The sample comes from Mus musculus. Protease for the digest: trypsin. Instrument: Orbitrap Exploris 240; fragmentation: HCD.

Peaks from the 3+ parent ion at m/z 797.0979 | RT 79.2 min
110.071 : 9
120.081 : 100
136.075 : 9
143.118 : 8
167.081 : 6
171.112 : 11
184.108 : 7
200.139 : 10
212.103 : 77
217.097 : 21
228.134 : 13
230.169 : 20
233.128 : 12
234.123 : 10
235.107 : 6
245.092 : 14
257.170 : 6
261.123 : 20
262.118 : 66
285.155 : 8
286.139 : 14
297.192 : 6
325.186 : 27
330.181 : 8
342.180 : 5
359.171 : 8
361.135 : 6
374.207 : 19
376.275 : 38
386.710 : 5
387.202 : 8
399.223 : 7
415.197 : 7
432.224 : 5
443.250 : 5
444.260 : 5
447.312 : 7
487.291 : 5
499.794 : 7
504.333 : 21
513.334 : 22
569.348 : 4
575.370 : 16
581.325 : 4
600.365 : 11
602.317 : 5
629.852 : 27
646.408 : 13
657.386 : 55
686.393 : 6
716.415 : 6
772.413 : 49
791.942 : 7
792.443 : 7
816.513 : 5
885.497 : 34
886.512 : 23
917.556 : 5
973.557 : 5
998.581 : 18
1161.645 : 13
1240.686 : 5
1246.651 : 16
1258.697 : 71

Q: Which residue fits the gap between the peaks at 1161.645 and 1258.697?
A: A residue mass of 97.053, that of proline (P), matches the observed gap of 97.052.

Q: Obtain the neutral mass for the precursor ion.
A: First m/z − 1.00728, then × 3: 2388.272 Da.

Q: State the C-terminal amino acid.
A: Lysine, K.

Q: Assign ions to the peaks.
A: imm H (110.071), imm F (120.081), imm Y (136.075), LG-CO internal (143.118), LG internal (171.112), PN-CO internal (184.108), NL-CO internal (200.139), PN internal (212.103), NL internal (228.134), whole tag (230.169), PY-CO internal (233.128), a2 (234.123), b2-NH3 (245.092), y2²⁺ (257.170), PY internal (261.123), b2 (262.118), NLG internal (285.155), GLD internal (286.139), PNL internal (325.186), FPN internal (359.171), LPY internal (374.207), y1 (376.275), y5²⁺ (386.710), LGLD internal (399.223), b4-NH3 (415.197), b4 (432.224), y6²⁺ (443.250), LPYL internal (487.291), y7²⁺ (499.794), y2 (513.334), y8²⁺ (581.325), y3 (600.365), PYLID internal (602.317), y9²⁺ (629.852), y4 (657.386), y10²⁺ (686.393), y5 (772.413), y12²⁺ (791.942), y12²⁺ 13C (792.443), y6 (885.497), y7 (998.581), y8 (1161.645), y9-H2O (1240.686), y9 (1258.697)

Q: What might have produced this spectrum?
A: FNLGLDFPNLPYLIDGSHK(tmt), probability 0.99

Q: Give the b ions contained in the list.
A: b2 and b4.

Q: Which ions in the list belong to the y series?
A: y1, y2, y3, y4, y5, y6, y7, y8, y9, y10 and y12.

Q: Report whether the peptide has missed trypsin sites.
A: Missed sites: 0.

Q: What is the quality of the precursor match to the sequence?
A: The calculated m/z comes out at 797.0966, for an error of +1.6 ppm.